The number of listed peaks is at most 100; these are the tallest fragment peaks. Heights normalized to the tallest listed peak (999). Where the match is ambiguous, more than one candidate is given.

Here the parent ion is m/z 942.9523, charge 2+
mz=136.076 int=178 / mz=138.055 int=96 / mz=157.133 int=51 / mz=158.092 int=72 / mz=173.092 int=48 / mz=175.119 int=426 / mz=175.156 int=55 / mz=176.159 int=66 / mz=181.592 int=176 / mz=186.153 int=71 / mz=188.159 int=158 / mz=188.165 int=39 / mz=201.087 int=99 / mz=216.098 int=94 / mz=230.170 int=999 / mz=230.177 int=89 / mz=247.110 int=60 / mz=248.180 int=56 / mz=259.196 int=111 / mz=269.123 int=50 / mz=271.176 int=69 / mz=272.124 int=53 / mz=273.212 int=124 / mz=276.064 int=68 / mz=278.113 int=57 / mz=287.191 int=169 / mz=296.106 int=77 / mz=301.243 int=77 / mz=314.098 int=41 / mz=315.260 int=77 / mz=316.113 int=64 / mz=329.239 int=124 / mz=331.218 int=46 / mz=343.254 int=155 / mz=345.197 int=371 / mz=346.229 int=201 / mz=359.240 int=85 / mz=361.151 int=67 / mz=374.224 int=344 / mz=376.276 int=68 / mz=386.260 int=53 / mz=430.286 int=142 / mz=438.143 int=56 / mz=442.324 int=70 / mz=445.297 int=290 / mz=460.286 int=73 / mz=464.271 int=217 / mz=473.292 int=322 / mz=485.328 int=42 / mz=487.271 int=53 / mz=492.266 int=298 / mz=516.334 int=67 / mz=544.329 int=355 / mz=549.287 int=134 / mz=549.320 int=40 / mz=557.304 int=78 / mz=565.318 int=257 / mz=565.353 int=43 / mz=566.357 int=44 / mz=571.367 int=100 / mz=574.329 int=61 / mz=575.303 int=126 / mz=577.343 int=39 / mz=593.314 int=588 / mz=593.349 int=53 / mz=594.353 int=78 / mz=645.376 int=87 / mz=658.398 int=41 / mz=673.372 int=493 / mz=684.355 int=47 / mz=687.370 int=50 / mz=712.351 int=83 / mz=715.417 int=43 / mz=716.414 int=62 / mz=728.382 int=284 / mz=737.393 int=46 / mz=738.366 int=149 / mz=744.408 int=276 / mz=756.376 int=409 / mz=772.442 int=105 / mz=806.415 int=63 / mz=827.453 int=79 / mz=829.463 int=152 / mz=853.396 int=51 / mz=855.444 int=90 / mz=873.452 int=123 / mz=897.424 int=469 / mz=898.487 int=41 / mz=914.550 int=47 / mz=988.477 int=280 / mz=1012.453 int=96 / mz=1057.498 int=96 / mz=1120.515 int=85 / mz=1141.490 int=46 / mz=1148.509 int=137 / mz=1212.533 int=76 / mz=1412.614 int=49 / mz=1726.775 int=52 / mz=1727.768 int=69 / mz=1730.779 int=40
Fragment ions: 136.076 imm Y, 158.092 y1-NH3, 175.119 y1, 230.170 intact tag, 259.196 a1, 271.176 y2-NH3, 272.124 AEA internal, 287.191 b1, 316.113 AED internal, 346.229 a2, 359.240 y3, 374.224 b2, 438.143 C(+57.02)YN internal, 445.297 a3, 460.286 y4, 473.292 b3, 516.334 a4, 544.329 b4, 557.304 y5-NH3, 574.329 y5, 645.376 a5, 673.372 b5, 716.414 a6, 737.393 y6, 744.408 b6, 855.444 b7-H2O, 873.452 b7, 897.424 y7, 988.477 b8, 1012.453 y8, 1120.515 a9, 1141.490 y9, 1148.509 b9, 1212.533 y10, 1412.614 y12
Possible identities: {"(+229.16)-GSVAEAEDC(+57.02)YNTALR": 0.99}
Mods: a TMT 6/10/11-plex tag on the N-terminus and carbamidomethylation on C9; Theoretical neutral mass: 1883.8886 Da; Backbone bonds with an ion: 13 of 14

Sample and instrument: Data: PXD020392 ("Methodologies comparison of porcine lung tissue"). Taxonomy: Sus scrofa domesticus. Enzyme used for proteolysis: trypsin. Acquisition: HCD on Orbitrap Fusion Lumos.